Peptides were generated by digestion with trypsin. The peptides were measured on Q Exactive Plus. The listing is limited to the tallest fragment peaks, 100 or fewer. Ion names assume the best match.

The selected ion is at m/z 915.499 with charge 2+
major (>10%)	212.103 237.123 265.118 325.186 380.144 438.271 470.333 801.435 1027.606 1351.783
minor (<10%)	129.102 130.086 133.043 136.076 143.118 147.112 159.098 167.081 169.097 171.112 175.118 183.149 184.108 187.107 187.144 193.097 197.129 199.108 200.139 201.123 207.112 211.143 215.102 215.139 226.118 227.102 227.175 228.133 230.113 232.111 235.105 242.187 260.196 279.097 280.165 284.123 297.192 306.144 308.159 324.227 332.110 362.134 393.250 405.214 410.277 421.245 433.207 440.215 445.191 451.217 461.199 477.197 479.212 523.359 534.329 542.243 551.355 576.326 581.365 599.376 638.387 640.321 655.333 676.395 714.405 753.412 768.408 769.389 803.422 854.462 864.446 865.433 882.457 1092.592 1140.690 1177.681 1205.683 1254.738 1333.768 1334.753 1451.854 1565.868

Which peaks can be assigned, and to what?
147.112 is y1 | 260.196 is y2 | 470.333 is y4 | 599.376 is y5 | 714.405 is y6 | 801.435 is y7 | 1027.606 is y9 | 1140.690 is y10 | 1254.738 is y11 | 1351.783 is y12 | 676.395 is y12++ | 1565.868 is y14 | 265.118 is b2 | 380.144 is b3 | 479.212 is b4 | 129.102 is y1-H2O | 130.086 is y1-NH3 | 242.187 is y2-H2O | 581.365 is y5-H2O | 1333.768 is y12-H2O | 1334.753 is y12-NH3 | 362.134 is b3-H2O | 461.199 is b4-H2O | 237.123 is a2 | 451.217 is a4 | 183.149 is internal PI-CO | 184.108 is internal PN-CO | 187.107 is internal DV-CO | 197.129 is internal VP | 199.108 is internal EP-CO | 200.139 is internal NL-CO | 201.123 is internal LS | 211.143 is internal PI | 212.103 is internal PN | 215.102 is internal DV | 227.102 is internal EP | 227.175 is internal LL | 228.133 is internal NL | 279.097 is internal YD | 324.227 is internal PIL | 325.186 is internal PNL | 332.110 is internal SDE | 438.271 is internal PNLL | 445.191 is internal LSDE | 551.355 is internal PNLLL | 638.387 is internal PNLLLS | 136.076 is Y immonium

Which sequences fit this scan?
TYDVPNLLLSDEPILK
Estimated confidence: 99%

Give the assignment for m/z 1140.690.
Ion y10 is the peak at m/z 1140.690: the last 10 residues (LLLSDEPILK), charge 1+.

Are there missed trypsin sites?
No, none.

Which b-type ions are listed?
b2, b3 and b4.